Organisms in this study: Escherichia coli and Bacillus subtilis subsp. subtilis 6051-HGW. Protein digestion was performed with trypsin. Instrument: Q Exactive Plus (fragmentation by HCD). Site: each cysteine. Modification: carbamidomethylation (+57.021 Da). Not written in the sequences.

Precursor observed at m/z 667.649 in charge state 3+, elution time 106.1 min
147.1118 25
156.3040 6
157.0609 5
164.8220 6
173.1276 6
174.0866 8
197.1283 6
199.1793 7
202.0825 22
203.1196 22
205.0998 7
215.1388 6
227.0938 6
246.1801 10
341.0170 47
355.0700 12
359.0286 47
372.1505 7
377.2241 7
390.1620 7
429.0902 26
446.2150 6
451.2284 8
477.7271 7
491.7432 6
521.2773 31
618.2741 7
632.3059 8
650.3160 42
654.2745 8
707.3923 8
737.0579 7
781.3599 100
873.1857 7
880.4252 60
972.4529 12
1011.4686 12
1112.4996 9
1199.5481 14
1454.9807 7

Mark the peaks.
147.1118: y1 +K
246.1801: y2 +V
377.2241: y3 +M
521.2773: y5 +GS
650.3160: y6 +E
781.3599: y7 +M
880.4252: y8 +V
1011.4686: y9 +M
1112.4996: y10 +T
1199.5481: y11 +S
202.0825: b2 +NS
390.1620: b4 +ST
618.2741: b6 +ID
632.3059: y6-H2O
372.1505: b4-H2O
972.4529: b10-H2O
174.0866: a2
197.1283: TI-H2O internal
215.1388: TI internal

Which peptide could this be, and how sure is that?
NSSTIDALSTMVMEGSMVK (prob. 99%)

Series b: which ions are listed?
b2, b4 and b6.

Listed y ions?
y1, y2, y3, y5, y6, y7, y8, y9, y10 and y11.

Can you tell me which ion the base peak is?
What appears at m/z 781.3599 is y7, namely the last 7 residues (MEGSMVK), charge 1+.

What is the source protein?
Glyceraldehyde-3-phosphate dehydrogenase 1 (gapA, P09124, Bacillus subtilis), residues 290 to 308.